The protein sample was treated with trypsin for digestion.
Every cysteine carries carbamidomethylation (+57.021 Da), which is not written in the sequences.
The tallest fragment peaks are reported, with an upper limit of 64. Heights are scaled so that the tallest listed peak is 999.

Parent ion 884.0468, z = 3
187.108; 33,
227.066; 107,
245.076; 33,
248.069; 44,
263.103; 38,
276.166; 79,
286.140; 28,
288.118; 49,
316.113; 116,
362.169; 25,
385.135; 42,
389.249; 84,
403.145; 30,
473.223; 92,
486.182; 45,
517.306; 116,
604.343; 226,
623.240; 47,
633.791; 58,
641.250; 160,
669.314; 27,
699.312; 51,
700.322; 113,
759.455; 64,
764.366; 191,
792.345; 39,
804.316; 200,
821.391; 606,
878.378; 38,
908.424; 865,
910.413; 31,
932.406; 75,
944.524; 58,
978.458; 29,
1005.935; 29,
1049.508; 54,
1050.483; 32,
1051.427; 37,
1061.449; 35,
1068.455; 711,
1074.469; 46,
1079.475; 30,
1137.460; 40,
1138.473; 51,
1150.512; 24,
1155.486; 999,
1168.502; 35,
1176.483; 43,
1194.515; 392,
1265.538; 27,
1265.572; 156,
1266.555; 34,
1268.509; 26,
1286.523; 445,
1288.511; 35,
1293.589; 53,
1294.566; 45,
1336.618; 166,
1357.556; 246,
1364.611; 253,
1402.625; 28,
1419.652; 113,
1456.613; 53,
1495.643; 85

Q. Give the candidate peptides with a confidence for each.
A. [+42.0106]-SDASTHYKFDVAMSCSGCSGALTR (99%)

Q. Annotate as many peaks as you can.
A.
227.066	b2-H2O
245.076	b2
248.069	internal SC
263.103	internal FD
276.166	y2
286.140	internal DVA
288.118	a3
316.113	b3
362.169	internal FDV
385.135	b4-H2O
389.249	y3
403.145	b4
486.182	b5-H2O
517.306	y5
604.343	y6
623.240	b6-H2O
641.250	b6
764.366	y7
804.316	b7
821.391	y8
878.378	precursor-NH3+++
908.424	y9
932.406	b8
1051.427	y10-NH3
1068.455	y10
1079.475	b9
1155.486	y11
1176.483	b10-H2O
1194.515	b10
1268.509	y12-H2O
1286.523	y12
1336.618	a12
1357.556	y13
1364.611	b12
1495.643	b13

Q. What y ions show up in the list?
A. y2, y3, y5, y6, y7, y8, y9, y10, y11, y12 and y13.

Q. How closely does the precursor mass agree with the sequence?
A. Expected m/z 884.0492; deviation -2.7 ppm.

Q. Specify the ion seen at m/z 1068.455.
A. Peak at m/z 1068.455, assigned y10: the last 10 residues (CSGCSGALTR), charge 1+.